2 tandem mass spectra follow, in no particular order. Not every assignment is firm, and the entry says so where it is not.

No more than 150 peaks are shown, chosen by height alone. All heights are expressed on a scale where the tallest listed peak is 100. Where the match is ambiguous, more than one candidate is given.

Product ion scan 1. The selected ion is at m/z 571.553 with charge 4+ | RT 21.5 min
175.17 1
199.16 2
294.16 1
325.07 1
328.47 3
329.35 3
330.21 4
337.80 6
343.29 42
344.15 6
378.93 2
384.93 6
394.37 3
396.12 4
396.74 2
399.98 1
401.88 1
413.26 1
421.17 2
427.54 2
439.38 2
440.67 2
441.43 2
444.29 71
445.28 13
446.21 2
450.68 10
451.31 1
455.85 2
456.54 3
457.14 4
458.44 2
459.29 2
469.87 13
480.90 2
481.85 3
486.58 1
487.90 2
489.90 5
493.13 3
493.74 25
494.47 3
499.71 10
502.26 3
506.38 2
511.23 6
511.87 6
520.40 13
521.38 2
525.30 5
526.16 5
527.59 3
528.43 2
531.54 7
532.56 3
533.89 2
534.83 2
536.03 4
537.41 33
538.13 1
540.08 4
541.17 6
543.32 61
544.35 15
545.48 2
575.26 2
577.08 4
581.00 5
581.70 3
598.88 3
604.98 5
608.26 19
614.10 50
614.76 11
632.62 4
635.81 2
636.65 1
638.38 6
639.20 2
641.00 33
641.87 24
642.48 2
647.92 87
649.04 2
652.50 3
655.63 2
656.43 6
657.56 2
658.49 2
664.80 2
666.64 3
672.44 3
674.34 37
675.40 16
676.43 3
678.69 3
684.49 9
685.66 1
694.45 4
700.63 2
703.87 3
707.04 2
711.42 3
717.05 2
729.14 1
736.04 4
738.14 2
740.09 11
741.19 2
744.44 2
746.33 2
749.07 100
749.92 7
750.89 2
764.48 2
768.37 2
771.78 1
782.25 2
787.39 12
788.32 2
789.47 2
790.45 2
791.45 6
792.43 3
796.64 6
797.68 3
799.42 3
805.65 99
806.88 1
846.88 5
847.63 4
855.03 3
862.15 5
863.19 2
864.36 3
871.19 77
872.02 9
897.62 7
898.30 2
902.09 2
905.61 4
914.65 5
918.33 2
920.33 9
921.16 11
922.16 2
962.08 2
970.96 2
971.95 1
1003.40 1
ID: RHPETGLFTLQSELMVTPAR [near certain, 99%]
PTMs: none
Protein match: Advanced glycosylation end product-specific receptor (AGER, Q15109)
Protein's organism: Homo sapiens
Measured neutral mass: 2282.183 Da
Residues whose order the peaks leave open: R1-L7, T9-Q11, P18-R20
Ion assignments: 749.07 = b13^2+ | 805.65 = b14^2+ | 647.92 = b17^3+ | 871.19 = b15^2+ | 444.29 = y4 | 543.32 = y5 | 614.10 = b16^3+ or y11-H2O^2+ | 343.29 = y3 | 674.34 = y6 | 641.00 = b11^2+ | 537.41 = b14^3+ | 675.40 = y6 13C | 544.35 = y5 13C | 445.28 = y4 13C | 520.40 = b9^2+ or b4 | 469.87 = b8^2+ | 787.39 = y7 | 740.09 = b13-H2O^2+ | 499.71 = b13^3+ | 684.49 = b12^2+ | 920.33 = b16^2+ | 791.45 = b7 | 525.30 = y5-H2O | 792.43 = b7 13C | 788.32 = y7 13C

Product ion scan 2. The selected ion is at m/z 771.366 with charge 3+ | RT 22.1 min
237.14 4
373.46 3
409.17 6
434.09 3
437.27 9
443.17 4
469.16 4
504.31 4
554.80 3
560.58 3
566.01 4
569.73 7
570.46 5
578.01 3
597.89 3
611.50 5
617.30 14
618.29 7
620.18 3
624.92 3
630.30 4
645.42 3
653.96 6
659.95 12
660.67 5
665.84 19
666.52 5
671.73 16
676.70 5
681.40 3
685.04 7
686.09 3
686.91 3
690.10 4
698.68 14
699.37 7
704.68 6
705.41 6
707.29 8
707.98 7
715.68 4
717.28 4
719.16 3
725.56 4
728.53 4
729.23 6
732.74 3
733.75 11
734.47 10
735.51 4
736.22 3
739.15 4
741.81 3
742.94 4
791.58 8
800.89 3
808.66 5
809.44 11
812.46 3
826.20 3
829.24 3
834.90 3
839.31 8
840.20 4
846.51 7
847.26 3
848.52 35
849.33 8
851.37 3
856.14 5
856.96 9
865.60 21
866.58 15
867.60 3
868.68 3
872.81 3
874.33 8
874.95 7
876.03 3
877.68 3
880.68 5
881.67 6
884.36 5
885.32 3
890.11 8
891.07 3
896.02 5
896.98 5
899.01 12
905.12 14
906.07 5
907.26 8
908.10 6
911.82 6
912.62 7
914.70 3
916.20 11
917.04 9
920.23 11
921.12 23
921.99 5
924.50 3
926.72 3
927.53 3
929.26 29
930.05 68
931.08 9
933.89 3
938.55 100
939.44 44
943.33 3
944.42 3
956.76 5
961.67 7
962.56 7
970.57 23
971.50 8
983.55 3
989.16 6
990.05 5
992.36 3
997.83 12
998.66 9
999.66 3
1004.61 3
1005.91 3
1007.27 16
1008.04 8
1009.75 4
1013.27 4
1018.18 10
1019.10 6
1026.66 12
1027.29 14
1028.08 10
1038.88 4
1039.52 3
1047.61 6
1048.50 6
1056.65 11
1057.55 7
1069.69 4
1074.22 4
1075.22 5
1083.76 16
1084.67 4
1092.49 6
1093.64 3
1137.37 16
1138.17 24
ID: no confident match
Measured neutral mass: 2311.076 Da

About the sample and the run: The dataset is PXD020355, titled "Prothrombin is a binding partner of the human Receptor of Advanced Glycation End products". Material from Homo sapiens was analysed. The study searched for new binding partners of the receptor for advanced glycation end products (RAGE) in human plasma. It used pull-down assays with the RAGE ectodomain, separated the bound proteins by SDS-PAGE, and identified excised gel bands by LC-MS/MS. Each run is one gel spot or band from a pull-down experiment. Peptides were generated by digestion with trypsin. Instrument = LTQ Orbitrap; fragmentation = CID. Fragment tolerance: 0.5 m/z.